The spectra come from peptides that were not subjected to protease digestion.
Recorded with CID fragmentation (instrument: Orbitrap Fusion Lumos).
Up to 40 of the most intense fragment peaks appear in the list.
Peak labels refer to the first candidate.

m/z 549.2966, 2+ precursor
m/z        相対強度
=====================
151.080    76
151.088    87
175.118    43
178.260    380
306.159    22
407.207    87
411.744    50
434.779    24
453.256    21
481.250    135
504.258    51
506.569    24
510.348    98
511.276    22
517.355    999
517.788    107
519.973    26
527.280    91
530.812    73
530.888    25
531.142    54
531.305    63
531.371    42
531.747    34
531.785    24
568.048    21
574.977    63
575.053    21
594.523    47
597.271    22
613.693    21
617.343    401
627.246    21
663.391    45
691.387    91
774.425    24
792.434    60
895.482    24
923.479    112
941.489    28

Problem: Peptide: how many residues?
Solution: Peptide length = 9 residues.

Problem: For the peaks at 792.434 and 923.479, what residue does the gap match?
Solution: The separation is 131.045, consistent with methionine (M) at residue mass 131.040.

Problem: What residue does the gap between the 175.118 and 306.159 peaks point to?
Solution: Peak-to-peak difference 131.041; matches methionine (M), residue mass 131.040.

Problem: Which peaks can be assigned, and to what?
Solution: 175.118 (y1), 306.159 (y2), 407.207 (y3), 453.256 (a4), 481.250 (b4), 617.343 (y5), 663.391 (a6), 691.387 (b6), 774.425 (b7-H2O), 792.434 (b7), 895.482 (a8), 923.479 (b8)

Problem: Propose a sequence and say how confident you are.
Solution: [Gln->pyro-Glu]-QVNRPLTMR (prob. 0.99)